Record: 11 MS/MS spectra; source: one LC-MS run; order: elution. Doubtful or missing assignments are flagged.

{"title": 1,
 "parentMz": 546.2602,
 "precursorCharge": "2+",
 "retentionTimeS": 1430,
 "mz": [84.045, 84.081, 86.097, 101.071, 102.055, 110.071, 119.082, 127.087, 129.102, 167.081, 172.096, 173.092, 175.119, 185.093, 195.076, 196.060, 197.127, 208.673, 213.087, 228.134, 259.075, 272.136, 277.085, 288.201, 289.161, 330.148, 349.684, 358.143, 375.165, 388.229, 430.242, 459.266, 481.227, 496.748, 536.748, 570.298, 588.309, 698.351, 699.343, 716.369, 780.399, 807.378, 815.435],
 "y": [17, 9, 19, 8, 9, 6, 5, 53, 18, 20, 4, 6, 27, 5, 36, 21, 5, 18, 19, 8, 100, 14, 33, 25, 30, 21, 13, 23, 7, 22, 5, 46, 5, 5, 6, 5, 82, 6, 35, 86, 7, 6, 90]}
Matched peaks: y1 = 175.119, y2 = 289.161, y3 = 388.229, y4 = 459.266, y5 = 588.309, y6 = 716.369, y7 = 815.435, b2 = 277.085, y2-17 = 272.136, y5-18 = 570.298, y6-18 = 698.351, y6-17 = 699.343, y6-18^2+ = 349.684, b2-64 = 213.087, b2-18 = 259.075, b3-18 = 358.143, a1 = 102.055, int(VQ) = 228.134, imm E-18 = 84.045, imm Q = 101.071
First choice: EM[Oxidation]VQEAVNR
Chance of being right: 0.99
Calculated mass: 1090.5077 Da
Error: -1.7 ppm
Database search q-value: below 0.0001
Precursor neutral mass: 1090.506 Da

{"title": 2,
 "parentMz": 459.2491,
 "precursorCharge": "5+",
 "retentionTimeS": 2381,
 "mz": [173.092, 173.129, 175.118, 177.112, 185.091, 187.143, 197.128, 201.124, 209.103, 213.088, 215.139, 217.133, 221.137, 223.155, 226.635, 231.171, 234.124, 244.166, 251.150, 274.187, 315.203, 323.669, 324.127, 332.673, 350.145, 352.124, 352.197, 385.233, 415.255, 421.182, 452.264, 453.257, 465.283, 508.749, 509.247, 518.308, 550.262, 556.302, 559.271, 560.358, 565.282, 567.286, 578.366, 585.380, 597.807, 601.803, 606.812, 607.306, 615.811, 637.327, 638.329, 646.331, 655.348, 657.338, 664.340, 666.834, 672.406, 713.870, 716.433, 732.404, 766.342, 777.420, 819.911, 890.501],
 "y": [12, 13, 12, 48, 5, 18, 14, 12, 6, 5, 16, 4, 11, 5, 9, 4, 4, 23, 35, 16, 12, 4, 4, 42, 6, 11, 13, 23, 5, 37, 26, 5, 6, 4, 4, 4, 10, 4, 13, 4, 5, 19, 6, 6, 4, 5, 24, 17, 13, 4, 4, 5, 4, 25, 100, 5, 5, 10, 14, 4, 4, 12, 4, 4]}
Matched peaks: y2 = 244.166, y3 = 315.203, y4 = 452.264, y4^2+ = 226.635, y5 = 567.286, y6 = 664.340, y6^2+ = 332.673, y7 = 777.420, y8 = 890.501, b2 = 173.092, b6 = 638.329, y5-17 = 550.262, y6-18 = 646.331, y6-18^2+ = 323.669, int(DHA) = 324.127, int(PDH) = 350.145, int(TLH) = 352.197, int(PDHA) = 421.182, int(IHLT) = 465.283
First choice: ATLHTNQGDIHLTLLPDHAPK
Chance of being right: 0.90
Calculated mass: 2291.2022 Da
Error: +3.0 ppm
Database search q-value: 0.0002
Precursor neutral mass: 2291.209 Da

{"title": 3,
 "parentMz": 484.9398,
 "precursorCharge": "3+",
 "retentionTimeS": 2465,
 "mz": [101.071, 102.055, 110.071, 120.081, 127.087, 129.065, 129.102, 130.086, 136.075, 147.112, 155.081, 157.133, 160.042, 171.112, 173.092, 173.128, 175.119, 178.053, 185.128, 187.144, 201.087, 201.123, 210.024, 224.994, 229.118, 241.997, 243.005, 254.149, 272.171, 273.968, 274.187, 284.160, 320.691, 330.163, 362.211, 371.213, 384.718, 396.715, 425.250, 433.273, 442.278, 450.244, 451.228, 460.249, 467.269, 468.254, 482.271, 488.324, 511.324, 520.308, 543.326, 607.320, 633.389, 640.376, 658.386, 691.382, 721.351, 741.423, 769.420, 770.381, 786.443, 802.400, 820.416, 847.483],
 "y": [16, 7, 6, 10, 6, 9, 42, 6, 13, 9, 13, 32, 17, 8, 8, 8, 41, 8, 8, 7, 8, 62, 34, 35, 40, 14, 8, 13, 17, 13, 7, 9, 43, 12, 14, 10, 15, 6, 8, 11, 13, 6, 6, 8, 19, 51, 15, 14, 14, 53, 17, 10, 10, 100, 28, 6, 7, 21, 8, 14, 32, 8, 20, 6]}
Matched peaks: y1 = 147.112, y4 = 433.273, y5 = 520.308, y6 = 633.389, y8 = 847.483, y13^2+ = 691.382, b2 = 129.065, b7 = 721.351, b8 = 820.416, y1-18 = 129.102, y1-17 = 130.086, b8-18 = 802.400, a2 = 101.071, imm F = 120.081
First choice: AGTTFKDVISGTKK
Chance of being right: 0.90
Calculated mass: 1451.7984 Da
Error: -0.6 ppm
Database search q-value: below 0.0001
Precursor neutral mass: 1451.798 Da

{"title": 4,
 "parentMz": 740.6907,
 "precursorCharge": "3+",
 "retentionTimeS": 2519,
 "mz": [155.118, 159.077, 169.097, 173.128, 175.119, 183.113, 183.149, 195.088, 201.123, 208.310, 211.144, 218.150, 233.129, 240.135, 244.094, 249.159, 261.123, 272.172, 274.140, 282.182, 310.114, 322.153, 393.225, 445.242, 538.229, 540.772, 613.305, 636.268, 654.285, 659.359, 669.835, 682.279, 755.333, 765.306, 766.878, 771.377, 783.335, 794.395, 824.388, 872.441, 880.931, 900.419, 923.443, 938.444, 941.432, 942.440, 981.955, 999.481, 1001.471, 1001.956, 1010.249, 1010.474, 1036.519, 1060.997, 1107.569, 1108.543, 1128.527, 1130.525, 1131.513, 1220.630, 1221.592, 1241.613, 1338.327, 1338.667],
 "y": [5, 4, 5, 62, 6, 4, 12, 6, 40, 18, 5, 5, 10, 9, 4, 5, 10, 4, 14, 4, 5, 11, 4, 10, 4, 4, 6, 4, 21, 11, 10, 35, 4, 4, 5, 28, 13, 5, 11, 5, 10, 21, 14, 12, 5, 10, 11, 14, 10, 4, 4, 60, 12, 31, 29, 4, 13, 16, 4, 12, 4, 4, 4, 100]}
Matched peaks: y1 = 175.119, y3 = 393.225, y5 = 613.305, y7 = 771.377, y8 = 900.419, y9 = 999.481, y10 = 1128.527, y11 = 1241.613, y12 = 1338.667, y12^2+ = 669.835, y14^2+ = 766.878, y15^2+ = 824.388, y16^2+ = 880.931, y17^2+ = 938.444, y18^2+ = 981.955, y19^2+ = 1010.474, y20^2+ = 1060.997, b2 = 201.123, y19-18^2+ = 1001.471, y19-17^2+ = 1001.956, b2-18 = 183.113, b3-18 = 240.135, a2 = 173.128, int(TG) = 159.077, int(PI-28) = 183.149, int(GH) = 195.088, int(PI) = 211.144, int(DGH) = 310.114
First choice: VTGSDIDGHPIEVEGTGYFAR
Chance of being right: 0.99
Calculated mass: 2219.0495 Da
Error: +0.4 ppm
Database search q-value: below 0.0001
Precursor neutral mass: 2219.050 Da

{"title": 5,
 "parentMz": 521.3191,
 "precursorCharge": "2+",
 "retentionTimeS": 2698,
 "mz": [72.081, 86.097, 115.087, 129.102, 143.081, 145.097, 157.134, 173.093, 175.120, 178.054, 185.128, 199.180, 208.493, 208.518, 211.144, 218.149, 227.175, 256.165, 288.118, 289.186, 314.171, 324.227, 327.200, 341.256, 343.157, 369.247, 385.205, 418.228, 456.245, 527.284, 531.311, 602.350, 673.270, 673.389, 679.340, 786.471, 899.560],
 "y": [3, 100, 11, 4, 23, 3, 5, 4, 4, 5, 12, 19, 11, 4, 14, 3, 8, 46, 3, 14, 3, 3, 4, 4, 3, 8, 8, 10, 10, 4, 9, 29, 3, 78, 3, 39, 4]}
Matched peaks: y2 = 218.149, y3 = 289.186, y4 = 418.228, y5 = 531.311, y6 = 602.350, y7 = 673.389, y8 = 786.471, y9 = 899.560, b2 = 143.081, b3 = 256.165, b4 = 369.247, y1-18 = 129.102, a2 = 115.087, a4 = 341.256, int(AL-28) = 157.134, int(AL) = 185.128, int(LL-28) = 199.180, int(LL) = 227.175, int(AIE) = 314.171, int(AAIE) = 385.205, imm L/I = 86.097
First choice: AALLAAIEAAK
Chance of being right: 0.99
Calculated mass: 1040.6230 Da
Error: +0.6 ppm
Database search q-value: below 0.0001
Precursor neutral mass: 1040.624 Da

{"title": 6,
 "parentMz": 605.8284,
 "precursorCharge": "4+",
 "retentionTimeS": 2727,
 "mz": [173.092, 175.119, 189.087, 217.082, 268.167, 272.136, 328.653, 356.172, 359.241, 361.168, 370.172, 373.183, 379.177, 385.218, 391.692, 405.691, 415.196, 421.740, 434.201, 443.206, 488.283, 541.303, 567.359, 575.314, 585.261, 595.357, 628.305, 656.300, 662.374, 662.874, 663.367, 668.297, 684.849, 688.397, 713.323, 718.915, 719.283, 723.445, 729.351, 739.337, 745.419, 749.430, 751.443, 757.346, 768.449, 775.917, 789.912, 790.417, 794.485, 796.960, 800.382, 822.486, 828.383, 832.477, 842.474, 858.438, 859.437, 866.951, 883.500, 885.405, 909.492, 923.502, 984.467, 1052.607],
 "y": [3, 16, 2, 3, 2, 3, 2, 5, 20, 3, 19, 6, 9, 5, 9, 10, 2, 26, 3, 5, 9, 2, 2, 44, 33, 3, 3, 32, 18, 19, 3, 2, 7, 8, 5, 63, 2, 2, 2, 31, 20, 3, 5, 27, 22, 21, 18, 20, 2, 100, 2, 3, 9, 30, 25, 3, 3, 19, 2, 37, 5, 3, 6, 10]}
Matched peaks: y1 = 175.119, y3 = 359.241, y4 = 488.283, y5 = 575.314, y6 = 688.397, y7 = 745.419, y8 = 842.474, y8^2+ = 421.740, y10 = 1052.607, y12^2+ = 662.374, y13^2+ = 718.915, y14^2+ = 768.449, y15^2+ = 796.960, y16^2+ = 832.477, b2 = 272.136, b3 = 373.183, b5 = 585.261, b6 = 656.300, b6^2+ = 328.653, b7 = 757.346, b7^2+ = 379.177, b8 = 828.383, b9 = 885.405, b9^2+ = 443.206, b10 = 984.467, b13^2+ = 684.849, b15^2+ = 789.912, b17^2+ = 866.951, b18^2+ = 923.502, b7-18 = 739.337, b7-18^2+ = 370.172, b8-18^2+ = 405.691, b9-18^2+ = 434.201, b17-17^2+ = 858.438, a6 = 628.305, a7 = 729.351, int(AT) = 173.092, int(SE-28) = 189.087, int(SE) = 217.082, int(IPG) = 268.167, int(LDR) = 385.218, y12^2+ M+1 = 662.874, b15^2+ M+1 = 790.417
First choice: DRTPDATAGVLDRPIPGISEAIR
Chance of being right: 0.99
Calculated mass: 2419.2819 Da
Error: +1.1 ppm
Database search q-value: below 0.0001
Precursor neutral mass: 2419.284 Da

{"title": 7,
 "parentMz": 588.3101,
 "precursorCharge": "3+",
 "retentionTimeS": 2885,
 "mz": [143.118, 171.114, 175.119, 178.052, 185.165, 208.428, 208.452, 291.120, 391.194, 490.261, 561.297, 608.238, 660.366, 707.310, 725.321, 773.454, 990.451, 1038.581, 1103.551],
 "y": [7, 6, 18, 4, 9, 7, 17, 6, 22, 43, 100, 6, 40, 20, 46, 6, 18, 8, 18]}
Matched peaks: y1 = 175.119, y3 = 391.194, y4 = 490.261, y5 = 561.297, y6 = 660.366, y7 = 773.454, y10 = 1038.581, b6 = 725.321, b9 = 990.451, b10 = 1103.551, b5-18 = 608.238, b6-18 = 707.310, int(VA-28) = 143.118, int(VA) = 171.114
First choice: EDPFHVPPALVAVSER
Chance of being right: 0.90
Calculated mass: 1761.9050 Da
Error: +2.0 ppm
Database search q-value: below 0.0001
Precursor neutral mass: 1761.908 Da

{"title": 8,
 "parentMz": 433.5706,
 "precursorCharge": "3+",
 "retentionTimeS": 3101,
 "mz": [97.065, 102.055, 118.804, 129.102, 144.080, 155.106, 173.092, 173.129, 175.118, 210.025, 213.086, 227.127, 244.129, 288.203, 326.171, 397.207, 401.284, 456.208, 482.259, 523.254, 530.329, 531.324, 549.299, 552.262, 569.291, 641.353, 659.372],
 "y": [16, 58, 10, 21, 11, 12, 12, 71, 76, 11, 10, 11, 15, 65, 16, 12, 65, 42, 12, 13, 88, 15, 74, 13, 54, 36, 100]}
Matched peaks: y1 = 175.118, y2 = 288.203, y3 = 401.284, y4 = 530.329, y5 = 659.372, b2 = 244.129, b4 = 456.208, b5 = 569.291, y5-18 = 641.353, b5-17 = 552.262, int(PD) = 213.086, int(PDL) = 326.171, int(PDLA) = 397.207, imm E = 102.055
First choice: DKPDLAEEILR
Chance of being right: 0.99
Calculated mass: 1297.6878 Da
Error: +1.7 ppm
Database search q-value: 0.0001
Precursor neutral mass: 1297.690 Da

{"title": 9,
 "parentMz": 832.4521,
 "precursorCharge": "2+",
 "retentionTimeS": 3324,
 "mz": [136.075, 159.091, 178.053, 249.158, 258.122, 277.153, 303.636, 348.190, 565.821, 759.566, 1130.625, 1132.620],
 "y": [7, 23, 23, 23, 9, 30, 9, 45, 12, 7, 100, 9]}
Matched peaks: y11 = 1130.625, y11^2+ = 565.821, b2 = 277.153, b3 = 348.190, a2 = 249.158, int(AW) = 258.122, imm Y = 136.075, imm W = 159.091
First choice: YIAWPGQALGYLVGR
Chance of being right: 0.60
Precursor neutral mass: 1662.890 Da

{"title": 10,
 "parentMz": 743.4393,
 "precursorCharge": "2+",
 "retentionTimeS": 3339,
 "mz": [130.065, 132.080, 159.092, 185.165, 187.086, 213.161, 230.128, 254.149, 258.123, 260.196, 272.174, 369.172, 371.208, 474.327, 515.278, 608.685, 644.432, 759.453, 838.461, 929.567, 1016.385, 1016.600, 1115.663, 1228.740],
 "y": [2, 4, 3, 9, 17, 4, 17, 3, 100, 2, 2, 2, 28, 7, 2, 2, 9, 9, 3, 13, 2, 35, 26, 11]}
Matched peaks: y2 = 260.196, y4 = 474.327, y6 = 644.432, y7 = 759.453, y9 = 929.567, y10 = 1016.600, y11 = 1115.663, y12 = 1228.740, b2 = 258.123, b3 = 371.208, a2 = 230.128, int(IV-28) = 185.165, int(IV) = 213.161, imm W = 159.092
First choice: AWIVSGIDGLTLLK
Chance of being right: 0.99
Calculated mass: 1484.8603 Da
Error: +2.5 ppm
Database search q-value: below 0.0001
Precursor neutral mass: 1484.864 Da

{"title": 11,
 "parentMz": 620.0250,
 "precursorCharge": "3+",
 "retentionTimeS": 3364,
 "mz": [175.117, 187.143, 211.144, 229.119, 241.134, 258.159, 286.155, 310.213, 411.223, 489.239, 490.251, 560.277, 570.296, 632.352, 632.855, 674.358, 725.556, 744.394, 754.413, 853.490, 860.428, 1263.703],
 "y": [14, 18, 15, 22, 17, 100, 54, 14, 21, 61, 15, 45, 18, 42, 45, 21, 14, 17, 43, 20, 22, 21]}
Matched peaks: y5 = 570.296, y7 = 754.413, y8 = 853.490, y12 = 1263.703, y12^2+ = 632.352, b2 = 286.155, y4-18^2+ = 241.134, a2 = 258.159, int(LP) = 211.144, int(VLP) = 310.213, int(PAEL) = 411.223, y12^2+ M+1 = 632.855
First choice: WVLPVPAELVALASQHK
Chance of being right: 0.90
Calculated mass: 1857.0513 Da
Error: +1.0 ppm
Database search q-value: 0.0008
Precursor neutral mass: 1857.053 Da

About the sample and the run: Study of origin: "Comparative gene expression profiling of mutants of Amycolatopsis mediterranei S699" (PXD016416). Source species: Amycolatopsis mediterranei S699. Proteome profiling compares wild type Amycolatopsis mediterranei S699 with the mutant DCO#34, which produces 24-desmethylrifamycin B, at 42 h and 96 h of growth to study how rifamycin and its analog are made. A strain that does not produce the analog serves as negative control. Cells lysed in SDS/DTT buffer with heat-freeze cycles and bead beating, acetone/TCA precipitation, trypsin digestion (in-solution or in-gel), nanoLC C18 reversed-phase with data-dependent MS/MS on an Orbitrap. The sample: material: cells. The proteins had been digested by trypsin. Instrument: Q Exactive.